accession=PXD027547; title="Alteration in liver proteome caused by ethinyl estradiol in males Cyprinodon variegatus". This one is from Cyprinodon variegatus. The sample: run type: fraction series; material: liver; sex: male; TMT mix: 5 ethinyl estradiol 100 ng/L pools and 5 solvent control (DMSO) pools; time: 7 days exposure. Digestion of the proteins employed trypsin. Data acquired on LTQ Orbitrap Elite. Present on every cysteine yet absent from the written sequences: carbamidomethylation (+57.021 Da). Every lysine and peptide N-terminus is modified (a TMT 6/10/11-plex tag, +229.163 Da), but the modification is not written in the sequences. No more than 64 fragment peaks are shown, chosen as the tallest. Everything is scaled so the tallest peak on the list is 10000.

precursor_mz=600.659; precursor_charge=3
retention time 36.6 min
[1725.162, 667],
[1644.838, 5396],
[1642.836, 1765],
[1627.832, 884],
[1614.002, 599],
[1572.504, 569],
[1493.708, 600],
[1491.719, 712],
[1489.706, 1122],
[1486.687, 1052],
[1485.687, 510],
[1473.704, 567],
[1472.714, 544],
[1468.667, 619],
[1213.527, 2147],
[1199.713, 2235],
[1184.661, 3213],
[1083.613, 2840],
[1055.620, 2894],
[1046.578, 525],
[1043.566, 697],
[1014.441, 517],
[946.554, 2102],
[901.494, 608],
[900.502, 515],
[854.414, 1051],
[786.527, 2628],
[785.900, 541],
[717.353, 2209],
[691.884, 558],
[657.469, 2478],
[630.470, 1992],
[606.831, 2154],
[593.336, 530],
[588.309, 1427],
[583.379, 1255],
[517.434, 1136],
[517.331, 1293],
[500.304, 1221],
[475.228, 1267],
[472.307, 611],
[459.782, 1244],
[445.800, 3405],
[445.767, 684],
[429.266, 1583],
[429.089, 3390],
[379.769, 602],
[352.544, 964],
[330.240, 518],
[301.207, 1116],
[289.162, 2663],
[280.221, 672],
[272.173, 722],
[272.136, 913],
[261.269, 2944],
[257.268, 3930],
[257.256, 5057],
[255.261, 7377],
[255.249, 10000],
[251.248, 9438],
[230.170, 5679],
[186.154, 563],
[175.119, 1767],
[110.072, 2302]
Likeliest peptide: KAQCHELGENR (near certain, 99%)
Matched intensity: 30%
Backbone bonds with an ion: 9 of 10
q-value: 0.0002
Neutral mass: 1798.955 Da
Residues the ladder does not order: A2-Q3
Fragment ions:
175.119 → y1
289.162 → y2
475.228 → y4
588.309 → y5
717.353 → y6
854.414 → y7
1014.441 → y8
1213.527 → y10
786.527 → b3
946.554 → b4
1083.613 → b5
606.831 → b6^2
691.884 → b8^2
272.136 → y2-NH3
630.470 → a2
1055.620 → a5
110.072 → imm H
230.170 → tag ion